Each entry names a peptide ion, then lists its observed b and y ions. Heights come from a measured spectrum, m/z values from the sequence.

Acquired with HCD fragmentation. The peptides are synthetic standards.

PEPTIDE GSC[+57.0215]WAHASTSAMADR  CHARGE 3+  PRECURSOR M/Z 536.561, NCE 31
492.223 | 9999 y4+
361.183 | 7299 y3+
563.261 | 6000 y5+
523.738 | 5898 y10++
650.293 | 5200 y6+
732.311 | 4699 y13++
175.119 | 4199 y1+
652.296 | 3701 y12++
838.372 | 3200 y8+
559.256 | 3000 y11++
909.409 | 2900 y9+
145.061 | 2300 b2+
751.340 | 2199 y7+
246.615 | 1000 y4++
305.091 | 1000 b3+
1046.468 | 900 y10+
290.146 | 800 y2+
770.304 | 600 b7+
699.267 | 500 b6+
857.336 | 500 b8+
1117.505 | 500 y11+
429.172 | 300 b8++
1116.453 | 300 b11+
282.134 | 200 y5++
325.650 | 200 y6++
350.137 | 200 b6++
376.174 | 200 y7++
385.656 | 200 b7++
958.384 | 200 b9+
1045.416 | 200 b10+
562.208 | 100 b5+

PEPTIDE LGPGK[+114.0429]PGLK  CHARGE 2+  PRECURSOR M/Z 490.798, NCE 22
405.745 | 9999 y7++
434.256 | 3200 y8++
414.271 | 1200 y4+
567.325 | 700 b5+
810.483 | 500 y7+
867.505 | 400 y8+
171.113 | 300 b2+
147.113 | 200 y1+
713.430 | 200 y6+
834.483 | 100 b8+

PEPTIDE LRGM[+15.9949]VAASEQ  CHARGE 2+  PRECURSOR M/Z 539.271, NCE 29
147.076 | 9999 y1+
931.467 | 5800 b9+
715.392 | 4599 b7+
802.424 | 2900 b8+
644.355 | 2600 b6+
573.318 | 1400 b5+
363.151 | 1000 y3+
276.119 | 900 y2+
322.681 | 900 b6++
358.200 | 700 b7++
401.716 | 500 b8++
434.188 | 400 y4+
474.249 | 400 b4+
466.237 | 300 b9++
270.192 | 200 b2+
505.225 | 200 y5+

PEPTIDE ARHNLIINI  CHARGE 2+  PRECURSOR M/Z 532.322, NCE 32
705.415 | 9999 b6+
296.669 | 9599 b5++
592.331 | 7997 b5+
818.500 | 5000 b7+
353.211 | 4099 b6++
246.145 | 3601 y2+
479.247 | 1800 b4+
409.753 | 1500 b7++
932.542 | 1400 b8+
240.127 | 1300 b4++
132.102 | 800 y1+
466.775 | 600 b8++
359.229 | 500 y3+
365.204 | 400 b3+

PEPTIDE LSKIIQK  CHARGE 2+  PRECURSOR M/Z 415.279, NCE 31
716.466 | 9999 y6+
501.340 | 5800 y4+
629.434 | 5097 y5+
442.302 | 4899 b4+
358.737 | 4799 y6++
388.255 | 4499 y3+
275.171 | 3999 y2+
147.113 | 3501 y1+
201.123 | 2900 b2+
315.221 | 2800 y5++
329.218 | 2500 b3+
555.386 | 800 b5+

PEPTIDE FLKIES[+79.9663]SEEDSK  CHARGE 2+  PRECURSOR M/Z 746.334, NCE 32
234.145 | 9999 y2+
502.339 | 5297 b4+
616.258 | 4399 y10++
1103.414 | 2900 y9+
147.113 | 2800 y1+
349.172 | 2800 y3+
694.289 | 2500 y6+
261.160 | 2300 b2+
389.255 | 2199 b3+
478.214 | 1999 y4+
631.381 | 1899 b5+
607.257 | 1400 y5+
861.287 | 1300 y7+
1231.509 | 900 y10+
1258.524 | 900 b10+
990.330 | 800 y8+
672.800 | 500 y11++

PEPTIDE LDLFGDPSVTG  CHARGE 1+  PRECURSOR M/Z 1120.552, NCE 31
460.240 | 9999 y5+
342.202 | 3200 b3+
661.319 | 2500 b6+
229.118 | 1700 b2+
944.472 | 1200 b9+
845.404 | 900 b8+
177.087 | 800 y2+
276.155 | 800 y3+
489.271 | 800 b4+
575.267 | 500 y6+
546.292 | 400 b5+
1045.520 | 400 b10+

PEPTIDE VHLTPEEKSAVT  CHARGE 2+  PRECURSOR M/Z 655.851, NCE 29
237.135 | 9999 b2+
350.219 | 5297 b3+
451.266 | 3300 b4+
860.436 | 3300 y8+
1074.568 | 2400 y10+
606.317 | 1999 y11++
546.788 | 1899 b10++
596.322 | 1899 b11++
961.484 | 1899 y9+
537.787 | 1200 y10++
806.404 | 700 b7+
110.071 | 500 immonium H
219.134 | 500 y2+
1092.568 | 500 b10+
505.298 | 400 y5+
511.269 | 400 b9++
634.341 | 400 y6+
120.066 | 300 y1+
677.362 | 300 b6+
934.499 | 300 b8+
467.753 | 200 b8++
763.383 | 100 y7+
1191.637 | 100 b11+

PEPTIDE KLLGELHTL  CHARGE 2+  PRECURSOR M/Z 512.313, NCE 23
446.766 | 9999 b8++
782.441 | 9198 y7+
895.525 | 6801 y8+
233.150 | 4499 y2+
669.357 | 3200 y6+
791.477 | 3200 b7+
396.242 | 3100 b7++
132.102 | 2400 y1+
242.186 | 1999 b2+
654.419 | 1700 b6+
541.334 | 1600 b5+
355.270 | 1200 b3+

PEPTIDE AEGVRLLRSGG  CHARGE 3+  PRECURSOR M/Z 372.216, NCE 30
457.780 | 9999 y9++
522.301 | 5297 y10++
602.362 | 600 y6+
201.087 | 500 b2+
429.269 | 400 y8++
489.278 | 400 y5+
376.194 | 300 y4+
133.061 | 200 y2+
220.093 | 200 y3+
379.735 | 200 y7++

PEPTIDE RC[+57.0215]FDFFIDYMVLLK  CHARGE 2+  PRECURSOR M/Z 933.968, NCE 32
1101.482 | 9999 b8+
632.776 | 4199 b9++
260.197 | 3999 y2+
1264.546 | 3601 b9+
147.113 | 3401 y1+
551.245 | 3300 b8++
373.281 | 3000 y3+
1395.586 | 3000 b10+
1494.654 | 2800 b11+
579.234 | 2600 b4+
873.371 | 2099 b6+
698.297 | 1300 b10++
726.303 | 1200 b5+
986.455 | 1200 b7+
766.453 | 1100 y6+
472.349 | 900 y4+
747.831 | 900 b11++
1607.739 | 900 b12+
493.731 | 500 b7++
603.390 | 300 y5+

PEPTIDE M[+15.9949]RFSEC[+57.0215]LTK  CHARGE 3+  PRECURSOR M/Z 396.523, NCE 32
248.160 | 9999 y2+
147.113 | 7797 y1+
521.275 | 5600 y4+
361.245 | 4099 y3+
538.244 | 3401 b4+
667.287 | 2199 b5+
304.144 | 1700 b2+
451.212 | 1600 b3+
650.318 | 1100 y5+
737.350 | 800 y6+
261.141 | 700 y4++
520.763 | 500 y8++
827.317 | 400 b6+
334.147 | 300 b5++